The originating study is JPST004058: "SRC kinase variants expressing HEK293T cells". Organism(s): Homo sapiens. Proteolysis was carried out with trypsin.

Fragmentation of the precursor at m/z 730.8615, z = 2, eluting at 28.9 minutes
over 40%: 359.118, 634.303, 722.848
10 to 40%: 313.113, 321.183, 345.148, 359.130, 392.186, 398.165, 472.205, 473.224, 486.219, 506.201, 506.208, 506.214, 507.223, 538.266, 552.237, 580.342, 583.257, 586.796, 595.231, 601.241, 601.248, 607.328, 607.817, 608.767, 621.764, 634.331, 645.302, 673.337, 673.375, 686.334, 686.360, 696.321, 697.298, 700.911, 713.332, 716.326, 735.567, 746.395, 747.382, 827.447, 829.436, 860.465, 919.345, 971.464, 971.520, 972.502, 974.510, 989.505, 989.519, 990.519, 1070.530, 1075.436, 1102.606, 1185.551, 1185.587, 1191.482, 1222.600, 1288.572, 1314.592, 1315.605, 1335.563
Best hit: DDQLELIKDDEK (confidence 0.99)
Modified residues: none; Molecular formula: C61H101N15O26; Calculated monoisotopic mass: 1459.7042 Da; Precursor error: +2.9 ppm; Measured neutral mass: 1459.708 Da; Stretches of unproven order: D2-Q3
Fragment annotation: 359.118 b(3); 634.303 y(5); 990.519 y(8) 13C; 989.519 y(8); 860.465 y(7); 601.248 b(5); 1185.551 b(10); 472.205 b(4); 747.382 y(6); 607.328 y(10)-NH3 2+; 697.298 b(6)-NH3; 971.520 y(8)-H2O; 1315.605 b(11) 13C; 506.208 y(4); 1314.592 b(11); 696.321 b(6)-H2O; 1102.606 y(9); 972.502 y(8)-NH3; 1070.530 b(9); 486.219 DQLE internal; 673.337 y(11) 2+